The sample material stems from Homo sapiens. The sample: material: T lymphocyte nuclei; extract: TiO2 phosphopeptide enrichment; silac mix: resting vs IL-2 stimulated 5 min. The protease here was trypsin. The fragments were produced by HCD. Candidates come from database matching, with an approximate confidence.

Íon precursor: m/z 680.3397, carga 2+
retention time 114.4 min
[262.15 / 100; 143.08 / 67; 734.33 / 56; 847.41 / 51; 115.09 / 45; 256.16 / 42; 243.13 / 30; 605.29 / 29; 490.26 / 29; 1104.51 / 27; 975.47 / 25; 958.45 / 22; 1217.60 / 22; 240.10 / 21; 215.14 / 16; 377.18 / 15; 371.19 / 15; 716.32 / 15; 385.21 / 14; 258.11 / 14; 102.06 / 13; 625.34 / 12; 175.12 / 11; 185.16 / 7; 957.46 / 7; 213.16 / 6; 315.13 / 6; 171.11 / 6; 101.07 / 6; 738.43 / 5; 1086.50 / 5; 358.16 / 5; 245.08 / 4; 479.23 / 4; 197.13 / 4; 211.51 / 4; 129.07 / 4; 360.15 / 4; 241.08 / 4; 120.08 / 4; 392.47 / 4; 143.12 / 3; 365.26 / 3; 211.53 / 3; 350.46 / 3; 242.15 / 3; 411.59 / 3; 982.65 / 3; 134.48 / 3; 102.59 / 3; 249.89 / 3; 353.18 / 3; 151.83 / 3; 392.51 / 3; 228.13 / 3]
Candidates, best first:
1. [Carbamyl]-VLEQLEDLDSR, 0.99
Calculated monoisotopic mass: 1358.6678 Da; Precursor error: -2.2 ppm; Cleavages seen: 10 of 10; Taxon: Homo sapiens; Measured neutral mass: 1358.665 Da
Peak identities:
101.07 imm. Q
102.06 imm. E
115.09 a1
143.08 b1
175.12 y1
215.14 int(LE-CO)
240.10 int(EQ-H2O)
242.15 int(QL)
243.13 int(LE)
245.08 int(ED)
256.16 b2
258.11 int(EQ)
262.15 y2
353.18 int(LEQ-H2O)
358.16 int(LED)
360.15 y3-NH3
371.19 int(LEQ)
377.18 y3
385.21 b3
479.23 y8-H2O^2
490.26 y4
605.29 y5
716.32 y6-H2O
734.33 y6
847.41 y7
957.46 y8-H2O
958.45 y8-NH3
975.47 y8
1086.50 y9-H2O
1104.51 y9
1217.60 y10